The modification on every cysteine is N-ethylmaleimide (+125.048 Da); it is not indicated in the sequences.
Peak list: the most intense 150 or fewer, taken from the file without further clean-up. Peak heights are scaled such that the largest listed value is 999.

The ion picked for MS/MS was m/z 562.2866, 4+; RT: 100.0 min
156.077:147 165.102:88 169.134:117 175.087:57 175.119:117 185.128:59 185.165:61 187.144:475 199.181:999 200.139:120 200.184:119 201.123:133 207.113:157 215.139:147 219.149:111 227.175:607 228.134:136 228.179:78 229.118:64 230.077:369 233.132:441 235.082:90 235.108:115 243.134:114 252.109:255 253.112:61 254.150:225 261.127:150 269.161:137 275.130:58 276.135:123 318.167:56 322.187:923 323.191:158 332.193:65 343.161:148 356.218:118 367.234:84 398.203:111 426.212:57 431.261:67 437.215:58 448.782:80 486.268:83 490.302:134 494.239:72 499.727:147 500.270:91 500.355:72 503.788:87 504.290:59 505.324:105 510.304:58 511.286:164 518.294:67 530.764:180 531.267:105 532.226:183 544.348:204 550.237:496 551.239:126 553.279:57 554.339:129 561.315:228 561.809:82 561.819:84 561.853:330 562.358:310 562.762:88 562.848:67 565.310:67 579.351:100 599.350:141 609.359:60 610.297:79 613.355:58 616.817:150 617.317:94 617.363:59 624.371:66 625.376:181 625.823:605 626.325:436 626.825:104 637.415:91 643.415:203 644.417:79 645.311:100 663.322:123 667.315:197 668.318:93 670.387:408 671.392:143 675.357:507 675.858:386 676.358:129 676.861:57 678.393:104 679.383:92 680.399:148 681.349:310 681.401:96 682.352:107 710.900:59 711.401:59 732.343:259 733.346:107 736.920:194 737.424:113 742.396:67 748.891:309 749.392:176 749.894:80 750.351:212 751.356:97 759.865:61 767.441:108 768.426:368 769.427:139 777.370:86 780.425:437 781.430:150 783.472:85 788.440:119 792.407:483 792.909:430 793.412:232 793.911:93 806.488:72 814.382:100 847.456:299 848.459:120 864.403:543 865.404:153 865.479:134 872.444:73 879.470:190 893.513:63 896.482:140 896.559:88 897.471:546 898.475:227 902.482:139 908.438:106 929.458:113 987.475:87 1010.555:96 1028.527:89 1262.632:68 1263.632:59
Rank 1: NHPNSLSFVEDAEKLKDFR (99%)
Elemental formula: C99H152N28O32
Calculated monoisotopic mass: 2245.1127 Da
Error: +2.0 ppm
Share of listed intensity explained: 32%
From protein: Apoptosis inhibitor 5 homolog (cass, Q9V431)
Residues: 360-378
Neutral mass: 2245.117 Da
Annotated peaks: 322.187 = y2 | 625.823 = y10++ | 675.357 = y11++ | 550.237 = b5 | 792.407 = y13++ | 626.325 = y10++ isotope | 792.909 = y13++ isotope | 675.858 = y11++ isotope | 748.891 = y12++ | 732.343 = b7-H2O | 252.109 = b2 | 793.412 = y13++ 2nd isotope | 750.351 = b7 | 532.226 = b5-H2O | 749.392 = y12++ isotope | 323.191 = y2 isotope | 616.817 = y10-H2O++ | 676.358 = y11++ 2nd isotope | 551.239 = b5 isotope | 663.322 = b6 | 175.119 = y1 | 733.346 = b7-H2O isotope | 626.825 = y10++ 2nd isotope | 678.393 = y5 | 645.311 = b6-H2O | 751.356 = b7 isotope | 617.317 = y10-H2O++ isotope | 793.911 = y13++ 3rd isotope | 235.082 = b2-NH3 | 503.788 = y8++ | 749.894 = y12++ 2nd isotope | 806.488 = y6 | 565.310 = y4 | 253.112 = b2 isotope | 504.290 = y8++ isotope | 437.215 = y3 | 676.861 = y11++ 3rd isotope | 175.087 = b3++

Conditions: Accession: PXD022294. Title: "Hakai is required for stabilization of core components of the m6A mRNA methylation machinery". The sample was obtained from Drosophila melanogaster. Digest: trypsin. Instrument used: Q Exactive Plus. Fragmentation used: HCD.